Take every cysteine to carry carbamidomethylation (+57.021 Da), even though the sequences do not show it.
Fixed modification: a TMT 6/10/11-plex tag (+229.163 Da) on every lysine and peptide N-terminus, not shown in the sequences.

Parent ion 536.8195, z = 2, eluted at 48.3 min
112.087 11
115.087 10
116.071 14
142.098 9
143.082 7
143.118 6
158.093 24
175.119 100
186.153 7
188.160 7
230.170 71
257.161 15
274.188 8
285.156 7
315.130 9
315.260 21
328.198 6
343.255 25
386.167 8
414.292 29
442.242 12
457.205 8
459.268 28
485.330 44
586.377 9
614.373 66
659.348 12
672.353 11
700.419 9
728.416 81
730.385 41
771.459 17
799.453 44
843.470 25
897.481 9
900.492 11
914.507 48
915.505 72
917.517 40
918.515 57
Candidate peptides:
* LAAENAVR (confidence 0.99)
Elemental formula: C43[13C]4H82N13[15N]O14
Monoisotopic mass: 1071.6239 Da
Explained intensity: 69%
Backbone bonds with an ion: 7 of 7
From protein: Eukaryotic translation initiation factor 3 subunit H (eIF3h, Q9U9Q4)
Measured neutral mass: 1071.624 Da
Interpreted peaks:
112.09 → imm(R-NH3)
115.09 → internal-AA-CO
143.08 → internal-AA
158.09 → y1-NH3
175.12 → y1
230.17 → whole tag
257.16 → y2-NH3
274.19 → y2
285.16 → internal-NAV
315.13 → internal-AEN
315.26 → a1
328.20 → y3-NH3
343.26 → b1
386.17 → internal-AAEN
414.29 → b2
442.24 → y4-NH3
459.27 → y4
485.33 → b3
586.38 → a4
614.37 → b4
659.35 → y6
700.42 → a5
728.42 → b5
730.39 → y7
771.46 → a6
799.45 → b6

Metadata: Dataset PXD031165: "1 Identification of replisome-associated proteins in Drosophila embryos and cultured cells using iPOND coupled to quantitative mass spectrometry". Species: Drosophila melanogaster. iPOND (isolation of proteins on nascent DNA) coupled to TMT quantitative proteomics was used to identify replication fork-associated proteins in post-MZT Drosophila embryos and cultured S2 cells. EdU pulse-labelled samples were compared with thymidine chase controls across biological replicates multiplexed in one TMT experiment per system. Sample conditions: extract: iPOND streptavidin pull-down of EdU-labelled nascent chromatin; multiplexed conditions: EdU pulse and thymidine chase replicates. Digest: trypsin. Ion dissociation was performed by HCD.